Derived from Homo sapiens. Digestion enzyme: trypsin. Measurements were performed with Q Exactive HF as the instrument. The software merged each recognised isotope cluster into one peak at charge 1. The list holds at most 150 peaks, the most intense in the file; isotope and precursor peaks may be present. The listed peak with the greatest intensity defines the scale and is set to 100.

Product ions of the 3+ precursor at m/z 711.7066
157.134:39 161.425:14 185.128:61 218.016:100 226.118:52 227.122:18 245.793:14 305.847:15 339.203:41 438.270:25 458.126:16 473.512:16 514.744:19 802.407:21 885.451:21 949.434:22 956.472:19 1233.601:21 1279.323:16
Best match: IATPQIVINYAM[+15.9949]FLEEHK
Chance of being right: 0.60
Other possibilities: none of these 0.40
Neutral mass: 2132.098 Da
Peak annotations: 185.128 [b2], 339.203 [internal-PQI], 157.134 [a2], 438.270 [internal-PQIV], 949.434 [y7], 885.451 [y7-CH4SO], 802.407 [y6]